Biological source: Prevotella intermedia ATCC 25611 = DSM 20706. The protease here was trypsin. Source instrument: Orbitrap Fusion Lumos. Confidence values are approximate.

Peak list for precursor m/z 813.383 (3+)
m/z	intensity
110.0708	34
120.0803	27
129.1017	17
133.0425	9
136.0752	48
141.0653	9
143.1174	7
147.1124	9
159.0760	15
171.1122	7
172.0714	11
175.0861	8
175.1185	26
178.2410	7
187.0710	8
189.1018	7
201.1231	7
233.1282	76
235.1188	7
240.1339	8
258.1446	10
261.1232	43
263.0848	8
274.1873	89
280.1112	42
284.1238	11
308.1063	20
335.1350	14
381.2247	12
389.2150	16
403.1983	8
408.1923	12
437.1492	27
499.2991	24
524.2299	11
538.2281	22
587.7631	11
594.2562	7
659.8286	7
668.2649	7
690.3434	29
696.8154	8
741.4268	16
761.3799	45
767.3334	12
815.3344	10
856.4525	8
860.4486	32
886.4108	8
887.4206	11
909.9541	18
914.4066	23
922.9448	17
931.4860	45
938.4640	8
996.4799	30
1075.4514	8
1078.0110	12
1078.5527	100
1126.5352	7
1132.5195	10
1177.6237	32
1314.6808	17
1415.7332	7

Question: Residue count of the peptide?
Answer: Peptide length = 22 residues.

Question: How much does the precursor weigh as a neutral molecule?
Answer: 2437.127 Da = 3 × (m/z − 1.00728).

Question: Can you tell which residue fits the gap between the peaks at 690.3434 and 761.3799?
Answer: Observed difference: 71.0365. Matching residue: alanine (A). Residue mass: 71.0371.

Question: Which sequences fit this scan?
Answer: ADPYFANDETHVFAVASVDDVR - very high

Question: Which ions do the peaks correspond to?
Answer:
  175.1185 y1
  274.1873 y2
  389.2150 y3
  690.3434 y6
  761.3799 y7
  860.4486 y8
  931.4860 y9
  1078.5527 y10
  1177.6237 y11
  1314.6808 y12
  1415.7332 y13
  887.4206 y16²⁺
  922.9448 y17²⁺
  996.4799 y18²⁺
  1078.0110 y19²⁺
  1126.5352 y20²⁺
  187.0710 b2
  284.1238 b3
  594.2562 b5
  1132.5195 b21²⁺
  159.0760 a2
  143.1174 internal AV-CO
  171.1122 internal AV
  233.1282 internal PY-CO
  240.1339 internal VAS-H2O
  258.1446 internal VAS
  261.1232 internal PY
  408.1923 internal PYF
  110.0708 imm(H)
  120.0803 imm(F)
  136.0752 imm(Y)

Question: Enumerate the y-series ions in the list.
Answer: y1, y2, y3, y6, y7, y8, y9, y10, y11, y12, y13, y16, y17, y18, y19 and y20.